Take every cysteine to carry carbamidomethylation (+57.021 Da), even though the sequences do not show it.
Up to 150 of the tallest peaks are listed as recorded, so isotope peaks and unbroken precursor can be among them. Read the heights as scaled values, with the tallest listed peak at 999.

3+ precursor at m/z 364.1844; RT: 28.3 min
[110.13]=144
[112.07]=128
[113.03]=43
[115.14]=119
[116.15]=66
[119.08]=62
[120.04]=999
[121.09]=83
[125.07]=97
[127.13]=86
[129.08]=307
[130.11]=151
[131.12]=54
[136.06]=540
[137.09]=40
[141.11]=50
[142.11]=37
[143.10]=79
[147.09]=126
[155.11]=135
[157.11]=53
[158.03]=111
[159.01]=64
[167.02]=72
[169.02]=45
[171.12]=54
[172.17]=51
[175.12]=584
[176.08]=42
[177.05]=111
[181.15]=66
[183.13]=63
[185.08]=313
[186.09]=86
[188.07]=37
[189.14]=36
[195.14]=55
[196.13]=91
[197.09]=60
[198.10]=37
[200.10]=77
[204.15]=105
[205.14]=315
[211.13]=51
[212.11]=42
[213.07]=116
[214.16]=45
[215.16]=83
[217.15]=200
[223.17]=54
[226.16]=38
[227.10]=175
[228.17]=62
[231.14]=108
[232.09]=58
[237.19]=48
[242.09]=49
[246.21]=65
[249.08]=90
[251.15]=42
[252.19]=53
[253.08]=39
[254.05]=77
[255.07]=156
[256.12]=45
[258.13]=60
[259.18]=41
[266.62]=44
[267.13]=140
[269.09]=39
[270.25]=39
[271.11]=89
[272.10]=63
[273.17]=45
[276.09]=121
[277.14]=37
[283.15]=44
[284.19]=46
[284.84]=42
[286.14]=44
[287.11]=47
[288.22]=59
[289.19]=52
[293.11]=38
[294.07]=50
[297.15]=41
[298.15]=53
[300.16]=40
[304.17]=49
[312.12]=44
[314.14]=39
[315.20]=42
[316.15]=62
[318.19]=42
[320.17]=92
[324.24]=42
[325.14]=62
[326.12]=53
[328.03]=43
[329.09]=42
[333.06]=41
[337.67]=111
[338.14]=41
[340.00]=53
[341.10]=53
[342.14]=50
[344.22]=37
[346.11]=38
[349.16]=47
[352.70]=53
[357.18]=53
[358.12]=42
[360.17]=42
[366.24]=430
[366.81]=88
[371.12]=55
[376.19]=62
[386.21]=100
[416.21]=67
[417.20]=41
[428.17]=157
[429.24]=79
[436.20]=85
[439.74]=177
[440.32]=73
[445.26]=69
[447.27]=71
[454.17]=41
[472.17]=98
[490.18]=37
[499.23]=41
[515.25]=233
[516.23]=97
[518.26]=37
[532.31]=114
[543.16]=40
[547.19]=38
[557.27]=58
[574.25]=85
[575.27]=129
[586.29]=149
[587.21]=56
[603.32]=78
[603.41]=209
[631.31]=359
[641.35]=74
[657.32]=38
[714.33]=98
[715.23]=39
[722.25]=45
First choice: DPFGAASGGRR
Confidence: confident, 99%
Runners-up: none
Mods: none | Chemical formula: C45H71N17O15 | Theoretical neutral mass: 1089.5316 Da | Source protein: 2-dehydro-3-deoxyphosphooctonate aldolase (kdsA, Q8XDE7) | Location: 208-218 | Neutral mass: 1089.531 Da
Annotation: 175.12 [y1] | 445.26 [y4] | 532.31 [y5] | 603.41 [y6] | 337.67 [y7++] | 366.24 [y8++] | 439.74 [y9++] | 213.07 [b2] | 360.17 [b3] | 185.08 [a2] | 120.04 [Imm-F]

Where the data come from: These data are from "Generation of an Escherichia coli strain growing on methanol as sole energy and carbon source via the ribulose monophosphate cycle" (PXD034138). The sample was sourced from Escherichia coli. Experimental condition: material: cells. Cleaved with trypsin. Measurements were performed with Orbitrap Fusion Lumos as the instrument. Fragment m/z values are accurate only to about 0.5.